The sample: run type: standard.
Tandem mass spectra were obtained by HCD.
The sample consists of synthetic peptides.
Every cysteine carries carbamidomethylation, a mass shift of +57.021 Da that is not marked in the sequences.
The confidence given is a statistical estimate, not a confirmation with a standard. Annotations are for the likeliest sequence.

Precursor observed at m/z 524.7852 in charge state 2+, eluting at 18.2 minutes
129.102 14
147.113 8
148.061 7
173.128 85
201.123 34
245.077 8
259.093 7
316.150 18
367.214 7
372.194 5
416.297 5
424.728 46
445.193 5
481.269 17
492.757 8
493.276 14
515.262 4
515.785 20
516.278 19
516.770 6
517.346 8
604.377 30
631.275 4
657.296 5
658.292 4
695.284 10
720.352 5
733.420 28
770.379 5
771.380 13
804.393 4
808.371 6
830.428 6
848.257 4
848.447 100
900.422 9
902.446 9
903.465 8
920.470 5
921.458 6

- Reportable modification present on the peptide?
  Negative.

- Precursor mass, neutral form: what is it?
  That works out to 1047.556 Da: (m/z − 1.00728) × 2.

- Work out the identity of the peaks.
  147.113 is y1 +K; 416.297 is y3 +LR; 517.346 is y4 +T; 604.377 is y5 +S; 733.420 is y6 +E; 367.214 is y6^2; 848.447 is y7 +D; 424.728 is y7^2; 481.269 is y8^2 +L; 201.123 is b2 +SL; 316.150 is b3 +D; 445.193 is b4 +E; 129.102 is y1-H2O; 830.428 is y7-H2O; 173.128 is a2; 515.785 is parent-H2O^2; 245.077 is internal DE

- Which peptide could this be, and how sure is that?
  {"SLDESTLRK": "99%"}